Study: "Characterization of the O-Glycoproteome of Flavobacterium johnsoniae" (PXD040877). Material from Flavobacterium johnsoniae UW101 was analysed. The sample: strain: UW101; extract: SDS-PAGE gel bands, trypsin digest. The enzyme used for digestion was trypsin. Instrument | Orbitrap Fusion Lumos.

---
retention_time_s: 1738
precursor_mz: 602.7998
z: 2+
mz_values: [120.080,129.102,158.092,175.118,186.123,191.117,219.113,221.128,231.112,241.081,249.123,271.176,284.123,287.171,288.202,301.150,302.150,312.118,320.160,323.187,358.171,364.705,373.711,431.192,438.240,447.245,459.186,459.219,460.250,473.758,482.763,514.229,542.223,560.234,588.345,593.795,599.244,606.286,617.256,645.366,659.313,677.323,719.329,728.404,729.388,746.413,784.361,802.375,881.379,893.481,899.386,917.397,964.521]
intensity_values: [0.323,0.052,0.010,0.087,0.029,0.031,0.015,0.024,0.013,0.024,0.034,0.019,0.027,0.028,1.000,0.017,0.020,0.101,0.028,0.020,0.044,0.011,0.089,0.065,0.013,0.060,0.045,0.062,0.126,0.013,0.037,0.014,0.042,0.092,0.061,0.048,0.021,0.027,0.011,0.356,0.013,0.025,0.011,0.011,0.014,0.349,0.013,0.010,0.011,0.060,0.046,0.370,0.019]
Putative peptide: unidentified